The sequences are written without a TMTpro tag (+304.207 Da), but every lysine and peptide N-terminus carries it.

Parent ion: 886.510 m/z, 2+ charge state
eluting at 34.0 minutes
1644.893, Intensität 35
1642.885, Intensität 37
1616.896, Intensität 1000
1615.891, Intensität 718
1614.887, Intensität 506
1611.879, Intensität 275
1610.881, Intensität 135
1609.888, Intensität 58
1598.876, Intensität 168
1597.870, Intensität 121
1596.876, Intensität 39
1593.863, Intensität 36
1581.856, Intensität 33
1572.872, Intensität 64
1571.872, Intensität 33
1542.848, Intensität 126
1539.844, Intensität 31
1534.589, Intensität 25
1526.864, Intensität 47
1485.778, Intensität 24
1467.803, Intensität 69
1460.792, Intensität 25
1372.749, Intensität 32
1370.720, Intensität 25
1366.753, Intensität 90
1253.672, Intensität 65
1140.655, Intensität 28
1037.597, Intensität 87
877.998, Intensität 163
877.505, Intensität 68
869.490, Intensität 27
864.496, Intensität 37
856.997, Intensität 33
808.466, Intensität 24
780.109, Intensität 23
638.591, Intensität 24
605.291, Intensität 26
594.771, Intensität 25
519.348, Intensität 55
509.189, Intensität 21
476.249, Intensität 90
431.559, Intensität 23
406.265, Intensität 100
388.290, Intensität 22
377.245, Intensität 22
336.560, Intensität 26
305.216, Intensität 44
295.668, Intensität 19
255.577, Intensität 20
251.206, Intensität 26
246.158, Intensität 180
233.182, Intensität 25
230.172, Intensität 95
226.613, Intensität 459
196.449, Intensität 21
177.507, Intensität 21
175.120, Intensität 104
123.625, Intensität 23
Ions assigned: 175.120: y1 +R | 246.158: y2 +A | 476.249: y4 +TE | 605.291: y5 +E | 1037.597: y6 +K | 1253.672: y8 +SE | 1366.753: y9 +L | 406.265: b1 +T | 519.348: b2 +L | 1526.864: b8 | 877.505: precursor-H2O 2+ | 877.998: precursor-NH3 2+ | 305.216: tag ion
Putative IDs:
- TLSEKETEAR [99%]
Modifications: only the fixed ones
Theoretical neutral mass: 1770.9973 Da
Share of listed intensity explained: 19%
Bonds covered: 7 of 9
Source protein: Nucleoprotein TPR (Tpr, F6ZDS4)
Precursor neutral mass: 1771.005 Da
Stretches of unproven order: S3-E4, T7-E8

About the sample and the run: The sample under study is from Mus musculus. Experimental condition: run type: fraction series; material: neocortex; fraction: basic pH fraction 64. Protein cleavage by trypsin. The instrument in this experiment was Orbitrap Exploris 480; ions were fragmented by HCD.